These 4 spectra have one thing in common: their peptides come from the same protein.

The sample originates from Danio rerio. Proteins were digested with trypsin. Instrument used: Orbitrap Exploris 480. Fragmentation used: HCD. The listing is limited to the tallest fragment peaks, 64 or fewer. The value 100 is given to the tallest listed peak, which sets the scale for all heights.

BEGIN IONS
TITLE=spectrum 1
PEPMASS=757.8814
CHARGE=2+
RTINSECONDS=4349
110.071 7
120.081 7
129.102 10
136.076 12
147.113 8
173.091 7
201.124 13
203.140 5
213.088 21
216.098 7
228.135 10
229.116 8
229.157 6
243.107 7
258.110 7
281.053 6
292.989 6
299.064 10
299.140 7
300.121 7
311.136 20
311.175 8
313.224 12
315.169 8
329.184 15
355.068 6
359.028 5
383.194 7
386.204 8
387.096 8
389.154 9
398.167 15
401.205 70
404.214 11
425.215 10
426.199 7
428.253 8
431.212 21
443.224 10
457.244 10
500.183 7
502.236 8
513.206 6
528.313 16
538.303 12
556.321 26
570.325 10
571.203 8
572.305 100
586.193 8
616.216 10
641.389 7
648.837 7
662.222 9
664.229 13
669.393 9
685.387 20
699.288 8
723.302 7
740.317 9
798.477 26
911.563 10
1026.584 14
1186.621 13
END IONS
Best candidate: EAQC(cam)DILIPAAGEK 0.99
Labelled peaks: [(129.10, "y1-18"), (147.11, "y1"), (173.09, "a2"), (258.11, "internal-AGE"), (311.14, "b3-18"), (315.17, "y3-18"), (386.20, "y4-18"), (404.21, "y4"), (426.20, "internal-PAAGE"), (457.24, "y5-18"), (502.24, "internal-C(cam)DIL"), (572.31, "y6"), (586.19, "b5-18"), (648.84, "y12-18^2+"), (685.39, "y7"), (699.29, "b6-18"), (798.48, "y8"), (911.56, "y9"), (1026.58, "y10"), (1186.62, "y11")]

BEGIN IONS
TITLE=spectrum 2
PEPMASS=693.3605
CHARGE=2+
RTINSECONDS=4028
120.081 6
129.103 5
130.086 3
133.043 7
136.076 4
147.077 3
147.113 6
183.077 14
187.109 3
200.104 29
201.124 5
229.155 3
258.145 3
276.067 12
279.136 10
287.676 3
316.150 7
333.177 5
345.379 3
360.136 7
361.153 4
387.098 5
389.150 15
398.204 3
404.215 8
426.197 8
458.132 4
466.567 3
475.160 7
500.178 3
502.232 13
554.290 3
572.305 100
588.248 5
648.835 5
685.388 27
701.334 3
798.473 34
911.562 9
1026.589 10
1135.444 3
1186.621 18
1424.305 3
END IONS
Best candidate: AQC(cam)DILIPAAGEK 0.99
Labelled peaks: [(129.10, "y1-18"), (130.09, "y1-17"), (133.04, "imm. C(cam)"), (147.11, "y1"), (183.08, "b2-17"), (200.10, "b2"), (258.15, "y2-18"), (276.07, "internal-C(cam)D"), (316.15, "y3-17"), (333.18, "y3"), (360.14, "b3"), (389.15, "internal-C(cam)DI"), (404.22, "y4"), (426.20, "internal-PAAGE"), (458.13, "b4-17"), (475.16, "b4"), (502.23, "internal-C(cam)DIL"), (554.29, "y6-18"), (572.31, "y6"), (588.25, "b5"), (648.84, "y12-18^2+"), (685.39, "y7"), (701.33, "b6"), (798.47, "y8"), (911.56, "y9"), (1026.59, "y10"), (1186.62, "y11")]

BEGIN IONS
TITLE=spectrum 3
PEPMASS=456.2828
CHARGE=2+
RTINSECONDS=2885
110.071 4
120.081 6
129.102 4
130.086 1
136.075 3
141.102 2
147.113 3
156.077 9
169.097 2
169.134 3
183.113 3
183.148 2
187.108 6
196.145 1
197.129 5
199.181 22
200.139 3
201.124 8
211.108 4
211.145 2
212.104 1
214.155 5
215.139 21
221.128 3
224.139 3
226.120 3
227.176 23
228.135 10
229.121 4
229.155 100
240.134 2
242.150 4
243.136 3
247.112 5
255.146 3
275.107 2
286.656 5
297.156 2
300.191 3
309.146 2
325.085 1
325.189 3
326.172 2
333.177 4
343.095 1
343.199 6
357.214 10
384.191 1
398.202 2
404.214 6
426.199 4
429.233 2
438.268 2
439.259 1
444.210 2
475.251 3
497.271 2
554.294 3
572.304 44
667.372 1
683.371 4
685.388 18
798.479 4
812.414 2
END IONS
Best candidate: ILIPAAGEK 0.99
Labelled peaks: [(129.10, "y1-18"), (130.09, "y1-17"), (147.11, "y1"), (199.18, "a2"), (227.18, "b2"), (229.12, "y5-18^2+"), (240.13, "internal-PAA"), (286.66, "y6^2+"), (297.16, "internal-PAAG"), (333.18, "y3"), (343.20, "y7^2+"), (404.21, "y4"), (426.20, "internal-PAAGE"), (475.25, "y5"), (554.29, "y6-18"), (572.30, "y6"), (667.37, "y7-18"), (685.39, "y7"), (798.48, "y8")]

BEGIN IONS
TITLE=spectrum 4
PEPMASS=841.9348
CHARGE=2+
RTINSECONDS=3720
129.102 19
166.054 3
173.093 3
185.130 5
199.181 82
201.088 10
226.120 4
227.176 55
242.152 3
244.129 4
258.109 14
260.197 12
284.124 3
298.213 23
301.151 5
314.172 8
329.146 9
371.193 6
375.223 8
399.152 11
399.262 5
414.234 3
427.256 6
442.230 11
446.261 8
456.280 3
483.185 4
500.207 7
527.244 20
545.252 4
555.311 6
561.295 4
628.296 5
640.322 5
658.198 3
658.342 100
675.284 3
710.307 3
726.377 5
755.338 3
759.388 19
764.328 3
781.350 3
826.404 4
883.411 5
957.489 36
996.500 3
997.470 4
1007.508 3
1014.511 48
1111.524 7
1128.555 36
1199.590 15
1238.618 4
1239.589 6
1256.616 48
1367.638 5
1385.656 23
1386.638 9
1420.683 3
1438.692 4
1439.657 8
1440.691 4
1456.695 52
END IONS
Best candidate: IIAEGANGPTTPDADKI 0.99
Labelled peaks: [(173.09, "internal-AE-28"), (185.13, "internal-IA"), (199.18, "a2"), (201.09, "internal-AE"), (227.18, "b2"), (244.13, "internal-DK"), (258.11, "internal-AEG"), (260.20, "y2"), (284.12, "internal-PDA"), (298.21, "b3"), (314.17, "internal-IAE"), (329.15, "internal-AEGA"), (371.19, "internal-IAEG"), (375.22, "y3"), (399.15, "internal-PDAD"), (399.26, "a4"), (427.26, "b4"), (446.26, "y4"), (527.24, "internal-PDADK"), (555.31, "b6"), (561.30, "y5"), (658.34, "y6"), (726.38, "b8"), (759.39, "y7"), (957.49, "y9"), (996.50, "y10-18"), (1007.51, "b11-18"), (1014.51, "y10"), (1111.52, "y11-17"), (1128.56, "y11"), (1199.59, "y12"), (1239.59, "y13-17"), (1256.62, "y13"), (1367.64, "y14-18"), (1385.66, "y14"), (1438.69, "y15-18"), (1439.66, "y15-17"), (1456.70, "y15")]

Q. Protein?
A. glutamate dehydrogenase [NAD(P)(+)] (glud1b, Q6P3L9).

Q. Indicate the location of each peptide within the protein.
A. EAQCDILIPAAGEK (357-370), AQCDILIPAAGEK (358-370), ILIPAAGEK (362-370), IIAEGANGPTTPDADKI (384-400).

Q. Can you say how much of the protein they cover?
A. covered=31; length=542 residues; coverage=6%